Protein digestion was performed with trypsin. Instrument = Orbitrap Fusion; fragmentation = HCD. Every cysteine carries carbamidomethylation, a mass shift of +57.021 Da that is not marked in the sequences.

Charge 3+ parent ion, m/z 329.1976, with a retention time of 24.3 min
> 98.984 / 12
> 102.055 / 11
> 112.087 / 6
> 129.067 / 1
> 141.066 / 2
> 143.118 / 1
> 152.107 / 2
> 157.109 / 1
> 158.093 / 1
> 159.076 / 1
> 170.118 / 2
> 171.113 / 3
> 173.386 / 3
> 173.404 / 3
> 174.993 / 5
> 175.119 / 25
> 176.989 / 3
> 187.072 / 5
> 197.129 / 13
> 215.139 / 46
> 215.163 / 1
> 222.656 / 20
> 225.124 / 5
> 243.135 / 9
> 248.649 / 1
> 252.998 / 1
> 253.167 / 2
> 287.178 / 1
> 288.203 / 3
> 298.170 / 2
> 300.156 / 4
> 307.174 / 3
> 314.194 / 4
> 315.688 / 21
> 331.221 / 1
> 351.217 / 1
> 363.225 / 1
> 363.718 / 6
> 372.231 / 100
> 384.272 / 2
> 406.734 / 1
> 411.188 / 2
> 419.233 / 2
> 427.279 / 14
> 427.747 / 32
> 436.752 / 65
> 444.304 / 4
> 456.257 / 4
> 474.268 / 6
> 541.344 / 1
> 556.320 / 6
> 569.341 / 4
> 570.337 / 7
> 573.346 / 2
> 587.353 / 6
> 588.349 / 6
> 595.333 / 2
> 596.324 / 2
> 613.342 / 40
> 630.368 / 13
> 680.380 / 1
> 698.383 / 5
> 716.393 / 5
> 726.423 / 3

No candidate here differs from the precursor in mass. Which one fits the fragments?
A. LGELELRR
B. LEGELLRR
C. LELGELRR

C; LELGELRR. Matches among the b and y ions: 9 for A, 8 for B and 11 for C.

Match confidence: confident
Fragment ions: y1 = 175.119, y2 = 331.221, y3 = 444.304, y3^2+ = 222.656, y4 = 573.346, y4^2+ = 287.178, y5 = 630.368, y5^2+ = 315.688, y6^2+ = 372.231, y7^2+ = 436.752, b2 = 243.135, y1-H2O = 157.109, y1-NH3 = 158.093, y2-NH3 = 314.194, y3-NH3 = 427.279, y4-NH3 = 556.320, y5-NH3 = 613.342, y5-NH3^2+ = 307.174, y6-NH3 = 726.423, y6-H2O^2+ = 363.225, y6-NH3^2+ = 363.718, y7-H2O^2+ = 427.747, b2-H2O = 225.124, a2 = 215.139, internal LG-CO = 143.118, internal GE-CO = 159.076, internal LG = 171.113, internal GE = 187.072, internal ELG = 300.156, internal GELR = 456.257, immonium E = 102.055, immonium R-NH3 = 112.087